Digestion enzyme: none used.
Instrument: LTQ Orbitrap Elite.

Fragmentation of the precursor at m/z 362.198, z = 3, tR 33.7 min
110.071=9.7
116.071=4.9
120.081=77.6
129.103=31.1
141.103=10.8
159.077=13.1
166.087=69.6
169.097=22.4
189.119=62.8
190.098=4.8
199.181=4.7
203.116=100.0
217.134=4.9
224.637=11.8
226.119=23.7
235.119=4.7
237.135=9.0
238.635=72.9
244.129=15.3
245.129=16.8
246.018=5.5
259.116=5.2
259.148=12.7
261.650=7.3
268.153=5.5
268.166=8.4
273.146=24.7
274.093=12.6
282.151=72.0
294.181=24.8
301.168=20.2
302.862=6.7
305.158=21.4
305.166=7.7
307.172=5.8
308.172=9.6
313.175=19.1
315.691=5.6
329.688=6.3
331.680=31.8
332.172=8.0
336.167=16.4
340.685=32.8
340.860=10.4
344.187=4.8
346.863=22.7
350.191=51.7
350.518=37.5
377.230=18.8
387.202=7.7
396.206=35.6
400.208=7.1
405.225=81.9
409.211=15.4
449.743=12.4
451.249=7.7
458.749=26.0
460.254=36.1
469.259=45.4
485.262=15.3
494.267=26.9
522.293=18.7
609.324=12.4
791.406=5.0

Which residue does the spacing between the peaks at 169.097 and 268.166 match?
Gap of 99.069 observed, consistent with residue mass 99.068 for valine (V).

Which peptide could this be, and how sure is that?
  PAVHASLDKF, probability 0.99

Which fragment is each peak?
203.116 b4++, 405.225 b4, 120.081 immonium F, 238.635 b5++, 282.151 b6++, 166.087 y1, 460.254 b9++, 396.206 b8++, 340.685 y6++, 331.680 y6-H2O++, 494.267 y9++, 458.749 y8++, 294.181 y2, 273.146 b6-H2O++, 169.097 b2, 377.230 a4, 522.293 y4, 409.211 y3, 485.262 y9-H2O++, 244.129 internal DK, 159.077 internal AS, 449.743 y8-H2O++, 609.324 y5, 141.103 a2, 110.071 immonium H, 308.172 internal AVH, 237.135 internal VH, 268.166 b3, 332.172 y6-NH3++, 387.202 b8-H2O++, 451.249 b9-H2O++, 305.166 y5++, 261.650 y4++, 400.208 y7-H2O++, 329.688 b7-H2O++, 791.406 b8

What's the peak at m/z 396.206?
Assignment for m/z 396.206: b8++, i.e. the first 8 residues (PAVHASLD), charge 2+.

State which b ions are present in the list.
b2, b3, b4, b5, b6, b8 and b9.

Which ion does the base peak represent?
m/z: 203.116 | Ion: b4++ | Description: the first 4 residues (PAVH), charge 2+